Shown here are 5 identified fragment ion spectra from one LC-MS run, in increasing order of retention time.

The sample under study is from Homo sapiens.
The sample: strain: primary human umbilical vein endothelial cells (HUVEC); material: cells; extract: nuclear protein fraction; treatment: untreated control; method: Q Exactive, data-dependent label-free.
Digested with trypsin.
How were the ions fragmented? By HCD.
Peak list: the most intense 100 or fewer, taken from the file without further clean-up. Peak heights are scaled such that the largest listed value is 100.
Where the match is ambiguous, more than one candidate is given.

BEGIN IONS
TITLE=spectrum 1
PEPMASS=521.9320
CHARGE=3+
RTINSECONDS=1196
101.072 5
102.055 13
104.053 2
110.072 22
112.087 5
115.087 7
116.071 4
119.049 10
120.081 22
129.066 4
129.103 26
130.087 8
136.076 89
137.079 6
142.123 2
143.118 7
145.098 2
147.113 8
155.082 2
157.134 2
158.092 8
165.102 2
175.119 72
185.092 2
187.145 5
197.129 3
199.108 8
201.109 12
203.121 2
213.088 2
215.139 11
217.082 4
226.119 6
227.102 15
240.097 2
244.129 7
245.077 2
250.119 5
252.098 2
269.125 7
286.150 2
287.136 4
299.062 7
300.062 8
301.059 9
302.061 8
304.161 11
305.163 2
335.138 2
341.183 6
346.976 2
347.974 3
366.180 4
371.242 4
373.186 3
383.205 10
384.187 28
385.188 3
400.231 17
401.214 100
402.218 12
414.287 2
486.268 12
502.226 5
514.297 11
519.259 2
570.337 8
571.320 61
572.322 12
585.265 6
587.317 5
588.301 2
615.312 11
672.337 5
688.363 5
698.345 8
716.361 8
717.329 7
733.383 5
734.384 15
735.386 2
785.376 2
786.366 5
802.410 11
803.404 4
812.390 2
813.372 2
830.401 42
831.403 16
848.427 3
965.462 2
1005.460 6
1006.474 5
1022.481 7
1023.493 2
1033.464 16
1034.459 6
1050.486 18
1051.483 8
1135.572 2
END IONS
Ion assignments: 175.12 = y1; 304.16 = y2; 401.21 = y3; 201.11 = y3^2+; 514.30 = y4; 571.32 = y5; 734.38 = y6; 848.43 = y7; 215.14 = b2; 371.24 = b3; 486.27 = b4; 615.31 = b5; 716.36 = b6; 830.40 = b7; 1050.49 = b9; 158.09 = y1-17; 286.15 = y2-18; 287.14 = y2-17; 383.21 = y3-18; 384.19 = y3-17; 717.33 = y12-17^2+; 197.13 = b2-18; 698.35 = b6-18; 812.39 = b7-18; 813.37 = b7-17; 1033.46 = b9-17; 187.15 = a2; 587.32 = a5; 688.36 = a6; 802.41 = a7; 199.11 = internal-PQ[+0.9840]-28; 217.08 = internal-DE-28; 227.10 = internal-PQ[+0.9840]; 245.08 = internal-DE; 335.14 = internal-NYG; 373.19 = internal-TRD; 502.23 = internal-TRDE; 102.06 = E immonium; 112.09 = R-17 immonium; 136.08 = Y immonium; 137.08 = Y immonium isotope; 305.16 = y2 isotope; 385.19 = y3-17 isotope; 402.22 = y3 isotope; 572.32 = y5 isotope; 735.39 = y6 isotope; 831.40 = b7 isotope; 1034.46 = b9-17 isotope; 1051.48 = b9 isotope
Match: LTRDETNYGIPQ[+0.9840]R, confident, 99%
PTMs: deamidation on Q12; Molecular formula: C66H106N20O24; Bond coverage: 11 of 12; Species: Homo sapiens

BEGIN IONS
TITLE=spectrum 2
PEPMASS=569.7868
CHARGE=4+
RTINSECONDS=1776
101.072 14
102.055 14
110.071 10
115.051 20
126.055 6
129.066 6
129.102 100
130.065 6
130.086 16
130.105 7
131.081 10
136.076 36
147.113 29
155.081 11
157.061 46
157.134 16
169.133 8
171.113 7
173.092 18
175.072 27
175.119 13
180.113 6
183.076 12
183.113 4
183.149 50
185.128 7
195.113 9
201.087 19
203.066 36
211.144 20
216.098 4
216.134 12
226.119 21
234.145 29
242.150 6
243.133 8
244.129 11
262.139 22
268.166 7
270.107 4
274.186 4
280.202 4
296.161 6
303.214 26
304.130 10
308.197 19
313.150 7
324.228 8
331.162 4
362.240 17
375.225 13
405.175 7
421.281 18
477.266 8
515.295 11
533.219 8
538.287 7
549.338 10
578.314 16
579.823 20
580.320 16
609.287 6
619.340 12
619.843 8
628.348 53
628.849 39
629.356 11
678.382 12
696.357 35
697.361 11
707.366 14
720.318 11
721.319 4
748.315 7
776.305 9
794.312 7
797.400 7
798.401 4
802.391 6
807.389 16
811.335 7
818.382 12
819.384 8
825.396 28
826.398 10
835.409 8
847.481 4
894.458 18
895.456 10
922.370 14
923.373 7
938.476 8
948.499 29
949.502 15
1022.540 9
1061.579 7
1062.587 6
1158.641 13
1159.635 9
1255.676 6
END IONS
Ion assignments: 147.11 = y1; 234.15 = y2; 362.24 = y3; 477.27 = y4; 578.31 = y5; 835.41 = y7; 948.50 = y8; 1061.58 = y9; 1158.64 = y10; 579.82 = y10^2+; 1255.68 = y11; 628.35 = y11^2+; 203.07 = b2; 533.22 = b5; 794.31 = b8; 922.37 = b9; 129.10 = y1-18; 130.09 = y1-17; 216.13 = y2-18; 818.38 = y7-17; 619.34 = y11-18^2+; 776.31 = b8-18; 175.07 = a2; 308.20 = internal-PPI; 313.15 = internal-SDK-18; 324.23 = internal-PIL; 331.16 = internal-SDK; 421.28 = internal-PPIL; 549.34 = internal-PPILQ; 678.38 = internal-PPILQE; 101.07 = Q immonium; 102.06 = E immonium; 130.11 = y1-18 isotope; 580.32 = y10^2+ isotope; 619.84 = y11-18^2+ isotope; 628.85 = y11^2+ isotope; 629.36 = y11^2+ 2nd isotope; 819.38 = y7-17 isotope; 923.37 = b9 isotope; 949.50 = y8 isotope; 1062.59 = y9 isotope; 1159.64 = y10 isotope
Match: SDSDKSSSQVPPILQETDKSK, confident, 99%
PTMs: none; Molecular formula: C94H158N26O39; Bond coverage: 14 of 20; Species: Homo sapiens

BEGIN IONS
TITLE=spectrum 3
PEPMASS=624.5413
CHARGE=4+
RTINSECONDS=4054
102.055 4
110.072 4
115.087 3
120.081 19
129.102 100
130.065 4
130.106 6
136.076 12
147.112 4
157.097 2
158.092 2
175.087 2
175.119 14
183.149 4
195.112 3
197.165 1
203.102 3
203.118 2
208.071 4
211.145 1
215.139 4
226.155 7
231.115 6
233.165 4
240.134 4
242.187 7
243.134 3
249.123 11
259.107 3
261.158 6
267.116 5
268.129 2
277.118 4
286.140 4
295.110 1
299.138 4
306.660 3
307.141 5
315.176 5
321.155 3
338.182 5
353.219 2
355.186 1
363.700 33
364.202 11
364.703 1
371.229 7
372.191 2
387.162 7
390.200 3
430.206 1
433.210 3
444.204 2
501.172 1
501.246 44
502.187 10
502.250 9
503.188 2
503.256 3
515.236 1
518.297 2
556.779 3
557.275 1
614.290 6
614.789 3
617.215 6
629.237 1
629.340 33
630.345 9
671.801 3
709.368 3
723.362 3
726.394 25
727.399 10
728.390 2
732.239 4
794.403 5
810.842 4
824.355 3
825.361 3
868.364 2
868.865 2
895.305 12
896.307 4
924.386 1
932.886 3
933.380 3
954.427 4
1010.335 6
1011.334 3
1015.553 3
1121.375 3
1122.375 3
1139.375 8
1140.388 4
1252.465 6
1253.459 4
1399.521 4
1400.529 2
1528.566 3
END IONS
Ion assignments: 175.12 = y1; 338.18 = y2; 501.25 = y3; 629.34 = y4; 315.18 = y4^2+; 726.39 = y5; 363.70 = y5^2+; 556.78 = y8^2+; 614.29 = y9^2+; 671.80 = y10^2+; 810.84 = y12^2+; 868.36 = y13^2+; 932.89 = y14^2+; 242.19 = b2; 371.23 = b3; 518.30 = b4; 158.09 = y1-17; 321.16 = y2-17; 306.66 = y4-17^2+; 709.37 = y5-17; 355.19 = y5-17^2+; 353.22 = b3-18; 215.14 = internal-LE-28; 226.16 = internal-PK; 233.17 = internal-FL-28; 243.13 = internal-LE; 249.12 = internal-EF-28; 259.11 = internal-EF-18; 261.16 = internal-FL; 277.12 = internal-EF; 372.19 = internal-EFL-18; 387.16 = internal-DDR; 390.20 = internal-EFL; 502.19 = internal-DDDR; 102.06 = E immonium; 120.08 = F immonium; 136.08 = Y immonium; 364.20 = y5^2+ isotope; 364.70 = y5^2+ 2nd isotope; 502.25 = y3 isotope; 503.19 = internal-DDDR isotope; 503.26 = y3 2nd isotope; 614.79 = y9^2+ isotope; 630.35 = y4 isotope; 727.40 = y5 isotope; 868.87 = y13^2+ isotope; 933.38 = y14^2+ isotope
Match: LKEFLEDYDDDRDDPKYYR, confident, 99%
PTMs: none; Molecular formula: C111H159N27O39; Bond coverage: 14 of 18; Species: Homo sapiens

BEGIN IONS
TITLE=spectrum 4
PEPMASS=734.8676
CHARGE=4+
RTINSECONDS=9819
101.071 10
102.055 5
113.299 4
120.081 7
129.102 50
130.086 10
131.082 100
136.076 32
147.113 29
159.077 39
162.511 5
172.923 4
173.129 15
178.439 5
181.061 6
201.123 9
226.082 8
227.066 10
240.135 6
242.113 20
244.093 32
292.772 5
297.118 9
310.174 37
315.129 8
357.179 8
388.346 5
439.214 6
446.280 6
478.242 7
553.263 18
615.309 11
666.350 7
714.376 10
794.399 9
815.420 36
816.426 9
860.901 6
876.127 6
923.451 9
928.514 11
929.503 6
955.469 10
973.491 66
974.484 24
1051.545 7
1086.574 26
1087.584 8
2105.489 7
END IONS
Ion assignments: 147.11 = y1; 310.17 = y2; 439.21 = y3; 553.26 = y4; 666.35 = y5; 794.40 = y6; 923.45 = y7; 1051.55 = y8; 159.08 = b2; 973.49 = b9; 1086.57 = b10; 129.10 = y1-18; 130.09 = y1-17; 860.90 = y14-17^2+; 242.11 = b3-18; 955.47 = b9-18; 478.24 = b9-18^2+; 131.08 = a2; 173.13 = internal-TV-28; 201.12 = internal-TV; 244.09 = internal-QD; 315.13 = internal-QDA; 357.18 = internal-LQD; 101.07 = Q immonium; 102.06 = E immonium; 136.08 = Y immonium; 1087.58 = b10 isotope
Match: SATVTRLEDLLQDAQDEKEQLNEYK, probable, 90%
PTMs: none; Molecular formula: C124H202N34O48; Bond coverage: 11 of 24; Species: Homo sapiens

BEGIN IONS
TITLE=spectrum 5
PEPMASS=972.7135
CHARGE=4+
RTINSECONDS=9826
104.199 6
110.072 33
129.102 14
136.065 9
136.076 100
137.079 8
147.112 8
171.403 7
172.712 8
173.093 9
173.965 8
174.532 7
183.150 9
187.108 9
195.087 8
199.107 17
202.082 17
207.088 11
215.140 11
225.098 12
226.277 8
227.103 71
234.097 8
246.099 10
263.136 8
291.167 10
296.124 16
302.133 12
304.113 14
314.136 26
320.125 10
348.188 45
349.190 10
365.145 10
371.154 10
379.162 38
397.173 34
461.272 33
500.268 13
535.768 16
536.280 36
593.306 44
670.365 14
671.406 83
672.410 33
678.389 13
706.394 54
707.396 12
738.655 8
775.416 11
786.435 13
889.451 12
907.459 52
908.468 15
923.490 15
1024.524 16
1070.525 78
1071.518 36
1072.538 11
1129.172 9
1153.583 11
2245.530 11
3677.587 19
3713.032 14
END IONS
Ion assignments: 147.11 = y1; 291.17 = y3; 348.19 = y4; 461.27 = y5; 671.41 = y7; 786.44 = y8; 923.49 = y9; 1024.52 = y10; 1153.58 = y11; 225.10 = b2; 536.28 = b5; 593.31 = b6; 706.39 = b7; 907.46 = b9; 1070.53 = b10; 535.77 = b10^2+; 129.10 = y1-18; 187.11 = y2-17; 207.09 = b2-18; 775.42 = b8-18; 889.45 = b9-18; 678.39 = a7; 173.09 = internal-AT; 199.11 = internal-TP; 202.08 = internal-SN; 215.14 = internal-TI; 227.10 = internal-PE; 296.12 = internal-PES-18; 302.13 = internal-SDV; 304.11 = internal-TSD; 314.14 = internal-PES; 365.15 = internal-SNY; 110.07 = H immonium; 136.08 = Y immonium; 137.08 = Y immonium isotope; 349.19 = y4 isotope; 672.41 = y7 isotope; 707.40 = b7 isotope; 908.47 = b9 isotope
Match: HSTPIGISNYPESTIATSDVMSESMVETHDPILGSGK, probable, 90%
PTMs: none; Molecular formula: C165H263N43O61S2; Bond coverage: 15 of 36; Species: Homo sapiens